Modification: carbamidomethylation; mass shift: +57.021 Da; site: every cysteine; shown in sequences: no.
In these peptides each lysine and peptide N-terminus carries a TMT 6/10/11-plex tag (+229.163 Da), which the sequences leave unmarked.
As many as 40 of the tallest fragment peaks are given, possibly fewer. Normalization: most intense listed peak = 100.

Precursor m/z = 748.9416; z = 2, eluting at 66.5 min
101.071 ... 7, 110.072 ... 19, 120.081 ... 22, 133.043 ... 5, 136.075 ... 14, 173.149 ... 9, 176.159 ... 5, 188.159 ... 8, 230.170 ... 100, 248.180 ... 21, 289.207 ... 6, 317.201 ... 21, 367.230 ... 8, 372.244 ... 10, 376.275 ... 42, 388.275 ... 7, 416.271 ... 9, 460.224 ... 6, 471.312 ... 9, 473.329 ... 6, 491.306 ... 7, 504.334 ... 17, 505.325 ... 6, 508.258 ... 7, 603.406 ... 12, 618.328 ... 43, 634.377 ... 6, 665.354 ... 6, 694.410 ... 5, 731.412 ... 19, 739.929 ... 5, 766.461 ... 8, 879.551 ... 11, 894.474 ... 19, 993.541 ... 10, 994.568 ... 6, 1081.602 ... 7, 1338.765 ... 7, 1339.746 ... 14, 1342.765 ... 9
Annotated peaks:
y1	376.275
y2	504.334
y3	603.406
y4	766.461
y5	879.551
y6	994.568
y7	1081.602
b1	317.201
b2	416.271
b4	618.328
b5	731.412
b6	894.474
b7	993.541
a1	289.207
a2	388.275
p-18^2+	739.929
imm(Q)	101.071
imm(Y)	136.075
intact tag	230.170
Proposed peptides: {"SVSDLYVQK": 0.99}
Share of listed intensity explained: 65%
Bonds covered: 8 of 8
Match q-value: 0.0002
Protein: Serpin family D member 1 (SERPIND1, F6R4P6)
Species: Bos taurus
Measured neutral mass: 1495.869 Da

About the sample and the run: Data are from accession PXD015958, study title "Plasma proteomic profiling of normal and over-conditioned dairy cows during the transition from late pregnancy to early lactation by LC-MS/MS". Source organism: Bos taurus. Conditions of this sample: strain: Holstein; material: blood plasma. Digest: trypsin. The instrument used was Q Exactive Plus.